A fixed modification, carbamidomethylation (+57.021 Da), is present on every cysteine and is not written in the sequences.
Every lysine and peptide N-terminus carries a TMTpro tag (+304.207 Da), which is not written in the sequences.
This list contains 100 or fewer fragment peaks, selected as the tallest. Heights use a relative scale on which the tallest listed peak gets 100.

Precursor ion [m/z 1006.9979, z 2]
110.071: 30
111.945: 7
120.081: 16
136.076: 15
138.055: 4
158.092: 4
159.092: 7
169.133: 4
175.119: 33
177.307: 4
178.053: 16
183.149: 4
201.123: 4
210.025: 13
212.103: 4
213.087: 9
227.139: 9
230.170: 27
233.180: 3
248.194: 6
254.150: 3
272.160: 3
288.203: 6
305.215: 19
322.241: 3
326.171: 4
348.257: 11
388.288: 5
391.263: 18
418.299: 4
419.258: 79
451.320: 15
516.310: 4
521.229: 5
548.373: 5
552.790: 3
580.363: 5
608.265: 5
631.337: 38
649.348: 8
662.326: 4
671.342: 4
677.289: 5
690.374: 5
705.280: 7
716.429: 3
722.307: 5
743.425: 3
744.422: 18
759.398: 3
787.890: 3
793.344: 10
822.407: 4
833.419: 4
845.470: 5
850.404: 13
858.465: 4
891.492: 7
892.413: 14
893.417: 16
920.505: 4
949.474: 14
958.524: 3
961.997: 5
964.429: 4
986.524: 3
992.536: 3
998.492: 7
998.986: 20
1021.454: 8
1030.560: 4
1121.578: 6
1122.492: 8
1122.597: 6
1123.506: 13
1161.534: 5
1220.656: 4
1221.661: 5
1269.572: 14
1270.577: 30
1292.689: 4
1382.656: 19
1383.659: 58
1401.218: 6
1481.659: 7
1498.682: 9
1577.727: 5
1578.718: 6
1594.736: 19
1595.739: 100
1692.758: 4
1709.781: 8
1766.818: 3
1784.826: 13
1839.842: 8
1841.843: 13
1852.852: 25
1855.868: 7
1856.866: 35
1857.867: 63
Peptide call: NPDIFTEVANCCIR (99%)
Chemical formula: C79[13C]7H138N22[15N]2O27S2; Monoisotopic mass: 2011.9780 Da; Error: +1.6 ppm; Explained intensity: 33%; Backbone bonds with an ion: 12 of 13; Protein: E3 ubiquitin-protein ligase HUWE1 (Huwe1, Q7TMY8); Taxon: Mus musculus
Peak identities: {"120.081": "immonium F", "158.092": "y1-NH3", "175.119": "y1", "288.203": "y2", "305.215": "intact tag", "326.171": "int PDI", "391.263": "a1", "419.258": "b1", "516.310": "b2", "608.265": "y4", "631.337": "b3", "705.280": "y5-NH3", "716.429": "a4", "722.307": "y5", "744.422": "b4", "793.344": "y6", "891.492": "b5", "892.413": "y7", "893.417": "y7 isotope", "992.536": "b6", "998.492": "precursor-NH3(2+)", "1021.454": "y8", "1121.578": "b7", "1220.656": "b8", "1221.661": "b8 isotope", "1269.572": "y10", "1382.656": "y11", "1594.736": "y13"}

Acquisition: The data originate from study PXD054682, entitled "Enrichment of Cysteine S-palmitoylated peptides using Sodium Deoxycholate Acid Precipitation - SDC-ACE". Species listed for the study: Acyrthosiphon pisum and Mus musculus. Sample details: material: tissue membrane protein fraction (pooled TMT mix of six tissues); tmt channels: kidney, heart, brain, liver, brown adipose tissue, white adipose tissue (2 replicates each), tissue mixture; extract: SDC-ACE enriched de-palmitoylated peptides; method: TMTpro labelling, high pH RP fractionation, Orbitrap Exploris 480, HCD; fraction: high pH fraction 04. Cleaved with trypsin. Fragmentation by HCD.